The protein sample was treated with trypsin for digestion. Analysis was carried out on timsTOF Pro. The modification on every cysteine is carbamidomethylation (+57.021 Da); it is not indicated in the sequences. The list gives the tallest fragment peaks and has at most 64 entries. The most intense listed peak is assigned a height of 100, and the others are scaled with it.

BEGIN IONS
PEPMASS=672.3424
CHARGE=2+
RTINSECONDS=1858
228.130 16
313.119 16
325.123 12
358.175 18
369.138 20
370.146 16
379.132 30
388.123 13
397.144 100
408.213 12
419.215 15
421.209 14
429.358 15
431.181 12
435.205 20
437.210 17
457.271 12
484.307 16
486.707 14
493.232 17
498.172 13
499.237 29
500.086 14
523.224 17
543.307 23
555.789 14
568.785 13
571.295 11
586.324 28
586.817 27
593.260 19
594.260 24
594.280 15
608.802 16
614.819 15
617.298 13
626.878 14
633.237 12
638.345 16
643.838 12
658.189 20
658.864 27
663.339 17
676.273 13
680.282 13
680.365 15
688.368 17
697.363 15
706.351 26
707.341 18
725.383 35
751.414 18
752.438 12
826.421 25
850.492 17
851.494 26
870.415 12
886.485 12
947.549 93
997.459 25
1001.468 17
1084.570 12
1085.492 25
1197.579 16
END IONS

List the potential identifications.
* GDSHPVLYQSLK: very high, 99%

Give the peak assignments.
638.35: y5; 751.41: y6; 850.49: y7; 947.55: y8; 586.32: y10^2; 643.84: y11^2; 397.14: b4; 593.26: b6; 706.35: b7; 435.21: b8^2; 997.46: b9; 499.24: b9^2; 1197.58: b11; 457.27: y4-18; 379.13: b4-18; 663.34: prec-18^2